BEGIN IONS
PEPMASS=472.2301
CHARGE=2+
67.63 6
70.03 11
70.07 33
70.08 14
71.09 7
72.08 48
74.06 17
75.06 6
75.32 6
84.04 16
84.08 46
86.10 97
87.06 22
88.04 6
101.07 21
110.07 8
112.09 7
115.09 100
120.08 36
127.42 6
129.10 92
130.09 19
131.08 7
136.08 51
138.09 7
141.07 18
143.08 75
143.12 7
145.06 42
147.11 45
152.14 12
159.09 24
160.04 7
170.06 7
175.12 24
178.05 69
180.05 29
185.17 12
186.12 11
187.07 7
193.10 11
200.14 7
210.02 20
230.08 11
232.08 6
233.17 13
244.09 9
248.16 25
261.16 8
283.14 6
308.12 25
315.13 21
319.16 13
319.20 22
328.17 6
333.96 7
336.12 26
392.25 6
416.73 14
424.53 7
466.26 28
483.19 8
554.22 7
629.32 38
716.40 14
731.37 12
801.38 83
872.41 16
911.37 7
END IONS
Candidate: AAD[+57.0215]YFATK (probable)
Chemical formula: C43H62N10O14
Monoisotopic mass: 942.4447 Da
Mass error: +1.0 ppm
Explained intensity: 46%
Protein: Uncharacterized protein (BKM63_19670, A0A1J7C3A5)
Location: 176-183
Species: Flavobacterium johnsoniae
Ions assigned: y1 (147.11) | y2 (248.16) | y3 (319.20) | y4 (466.26) | y5 (629.32) | y6 (801.38) | y7 (872.41) | b2 (143.08) | b3 (315.13) | y1-H2O (129.10) | y1-NH3 (130.09) | a2 (115.09) | int(D[+57.0215]YF) (483.19) | T immonium (74.06) | K-NH3 immonium (84.08) | F immonium (120.08) | Y immonium (136.08)

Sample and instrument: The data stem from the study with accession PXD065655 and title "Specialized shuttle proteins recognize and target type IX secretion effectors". Sampled organism(s): Flavobacterium johnsoniae. Sample details: strain: CJ1827 (streptomycin-resistant derivative of ATCC 17061); material: cell lysate; medium: Casitone Yeast Extract (CYE); extract: anti-GFP co-immunoprecipitation after DSSO cross-linking. The enzyme used for digestion was trypsin. Instrument | Q Exactive Plus. Fragment peaks have been charge-reduced to 1+ wherever their charge could be determined.